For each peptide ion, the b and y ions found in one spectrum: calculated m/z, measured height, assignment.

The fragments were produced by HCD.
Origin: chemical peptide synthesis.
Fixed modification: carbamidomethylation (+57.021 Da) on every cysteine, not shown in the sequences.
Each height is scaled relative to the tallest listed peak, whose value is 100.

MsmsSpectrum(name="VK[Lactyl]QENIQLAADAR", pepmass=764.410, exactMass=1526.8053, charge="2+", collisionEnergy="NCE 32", mzs=np.array([175.119, 246.156, 300.192, 361.183, 428.250, 503.257, 614.818, 616.341, 671.336, 744.400, 784.420, 857.484, 971.527, 1100.569, 1228.628]), intensities=np.array([96, 81, 78, 6, 32, 42, 5, 47, 17, 73, 3, 15, 53, 39, 100]), label=["y1", "y2", "b2", "y3", "b3", "y5", "y11^2", "y6", "b5", "y7", "b6", "y8", "y9", "y10", "y11"])

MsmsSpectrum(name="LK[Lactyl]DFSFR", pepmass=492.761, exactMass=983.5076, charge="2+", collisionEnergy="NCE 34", mzs=np.array([175.119, 314.207, 322.187, 409.219, 429.234, 436.219, 556.288, 671.315, 871.431]), intensities=np.array([47, 7, 4, 10, 3, 4, 47, 100, 48]), label=["y1", "b2", "y2", "y3", "b3", "y6^2", "y4", "y5", "y6"])

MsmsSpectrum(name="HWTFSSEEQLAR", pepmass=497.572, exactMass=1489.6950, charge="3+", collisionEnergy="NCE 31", mzs=np.array([175.119, 180.124, 246.156, 286.634, 324.146, 359.240, 373.666, 416.712, 425.193, 460.228, 487.299, 566.738, 572.262, 616.341, 623.280, 659.294, 745.384, 746.326, 832.416, 875.368, 919.448, 1004.411, 1132.469]), intensities=np.array([85, 1, 67, 2, 87, 74, 1, 3, 39, 11, 84, 1, 31, 100, 12, 14, 35, 16, 20, 13, 4, 4, 3]), label=["y1", "y3^2", "y2", "b4^2", "b2", "y3", "b6^2", "y7^2", "b3", "y8^2", "y4", "b9^2", "b4", "y5", "b10^2", "b5", "y6", "b6", "y7", "b7", "y8", "b8", "b9"])

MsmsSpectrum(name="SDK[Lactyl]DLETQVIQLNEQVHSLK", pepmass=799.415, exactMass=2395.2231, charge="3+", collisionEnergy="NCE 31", mzs=np.array([147.113, 203.066, 260.197, 316.150, 347.229, 380.672, 403.182, 431.195, 477.754, 484.288, 495.225, 518.209, 583.356, 598.325, 631.293, 654.867, 665.330, 704.401, 711.415, 760.336, 818.954, 840.457, 843.415, 861.384, 883.476, 954.500, 989.442, 997.531, 1067.584, 1088.511, 1097.589, 1195.643, 1201.595, 1308.727, 1329.653, 1407.795, 1535.854, 1636.902]), intensities=np.array([39, 33, 2, 50, 28, 3, 40, 36, 17, 100, 1, 44, 9, 22, 7, 10, 2, 2, 1, 32, 9, 6, 3, 2, 22, 44, 3, 4, 30, 10, 10, 49, 4, 62, 1, 4, 3, 4]), label=["y1", "b2", "y2", "b5^2", "y3", "b6^2", "b3", "b7^2", "y8^2", "y4", "b8^2", "b4", "y5", "y10^2", "b5", "y11^2", "b11^2", "y12^2", "y6", "b6", "y14^2", "y7", "b14^2", "b7", "y15^2", "y8", "b8", "y17^2", "y9", "b9", "y18^2", "y10", "b10", "y11", "b11", "y12", "y13", "y14"])

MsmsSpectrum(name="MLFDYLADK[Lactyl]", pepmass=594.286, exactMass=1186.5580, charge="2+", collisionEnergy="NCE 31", mzs=np.array([219.134, 245.132, 334.161, 341.176, 405.198, 507.227, 518.282, 670.291, 681.345, 783.375, 796.372, 854.412, 943.441, 1056.525]), intensities=np.array([16, 69, 47, 10, 49, 9, 22, 1, 36, 1, 34, 1, 100, 20]), label=["y1", "b2", "y2", "y5^2", "y3", "b4", "y4", "b5", "y5", "b6", "y6", "b7", "y7", "y8"])

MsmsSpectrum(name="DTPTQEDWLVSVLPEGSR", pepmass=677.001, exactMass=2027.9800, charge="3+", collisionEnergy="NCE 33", mzs=np.array([175.119, 217.082, 273.138, 314.135, 319.172, 329.680, 448.215, 543.241, 545.268, 658.352, 672.284, 757.420, 787.310, 844.452, 943.521, 973.390, 1056.605, 1086.474, 1185.542, 1242.684, 1357.711]), intensities=np.array([6, 8, 15, 1, 13, 4, 5, 1, 100, 38, 3, 14, 3, 53, 23, 11, 3, 8, 2, 1, 1]), label=["y1", "b2", "y5^2", "b3", "y3", "y6^2", "y4", "b5", "y5", "y6", "b6", "y7", "b7", "y8", "y9", "b8", "y10", "b9", "b10", "y11", "y12"])

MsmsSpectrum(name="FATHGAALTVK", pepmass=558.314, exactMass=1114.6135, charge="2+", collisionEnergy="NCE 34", mzs=np.array([147.113, 219.113, 246.181, 320.160, 347.229, 398.737, 435.727, 449.261, 457.219, 460.313, 484.780, 514.241, 531.350, 585.278, 602.387, 656.315, 659.409, 769.399, 796.468, 870.447, 897.515, 968.552, 969.515]), intensities=np.array([100, 37, 25, 6, 19, 87, 6, 41, 9, 8, 18, 6, 7, 13, 12, 28, 81, 23, 33, 21, 22, 4, 3]), label=["y1", "b2", "y2", "b3", "y3", "y8^2", "b9^2", "y9^2", "b4", "y4", "y10^2", "b5", "y5", "b6", "y6", "b7", "y7", "b8", "y8", "b9", "y9", "y10", "b10"])

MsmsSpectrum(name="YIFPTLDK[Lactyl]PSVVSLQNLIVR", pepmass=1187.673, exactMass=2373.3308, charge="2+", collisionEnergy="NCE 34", mzs=np.array([175.119, 277.155, 742.457, 942.573, 1041.641, 1140.710, 1227.742, 1324.795, 1524.911, 1639.938]), intensities=np.array([34, 32, 9, 25, 19, 11, 11, 100, 14, 12]), label=["y1", "b2", "y6", "y8", "y9", "y10", "y11", "y12", "y13", "y14"])

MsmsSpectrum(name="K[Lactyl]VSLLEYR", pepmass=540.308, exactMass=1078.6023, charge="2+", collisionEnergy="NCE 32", mzs=np.array([175.119, 300.192, 338.182, 387.224, 467.225, 580.309, 693.393, 780.425, 879.493]), intensities=np.array([100, 2, 6, 5, 2, 3, 9, 29, 9]), label=["y1", "b2", "y2", "b3", "y3", "y4", "y5", "y6", "y7"])

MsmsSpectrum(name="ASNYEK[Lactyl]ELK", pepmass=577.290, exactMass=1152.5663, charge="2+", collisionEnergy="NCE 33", mzs=np.array([147.113, 159.076, 260.197, 273.119, 389.239, 441.234, 589.356, 718.398, 881.461, 995.504, 1082.536]), intensities=np.array([59, 39, 33, 16, 22, 8, 82, 99, 100, 65, 24]), label=["y1", "b2", "y2", "b3", "y3", "y6^2", "y4", "y5", "y6", "y7", "y8"])

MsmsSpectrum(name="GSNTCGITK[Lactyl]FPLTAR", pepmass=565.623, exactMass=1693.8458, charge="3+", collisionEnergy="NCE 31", mzs=np.array([145.061, 175.119, 246.156, 259.104, 279.174, 347.204, 352.708, 360.151, 452.766, 460.288, 503.290, 557.341, 577.203, 704.409, 775.903, 819.419, 904.525, 1005.573]), intensities=np.array([3, 85, 2, 1, 16, 13, 3, 4, 1, 7, 3, 100, 1, 25, 1, 2, 2, 5]), label=["b2", "y1", "y2", "b3", "y5^2", "y3", "y6^2", "b4", "y7^2", "y4", "y8^2", "y5", "b6", "y6", "y13^2", "y14^2", "y7", "y8"])

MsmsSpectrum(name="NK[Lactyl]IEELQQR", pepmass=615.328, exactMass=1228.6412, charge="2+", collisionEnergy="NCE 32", mzs=np.array([175.119, 303.178, 315.166, 337.185, 428.250, 431.236, 528.272, 544.320, 557.293, 558.306, 673.363, 686.336, 799.420, 802.405, 915.489, 927.478, 1055.537, 1115.605]), intensities=np.array([28, 8, 100, 2, 21, 21, 3, 15, 3, 4, 17, 3, 1, 82, 96, 1, 1, 1]), label=["y1", "y2", "b2", "y5^2", "b3", "y3", "b8^2", "y4", "b4", "y8^2", "y5", "b5", "b6", "y6", "y7", "b7", "b8", "y8"])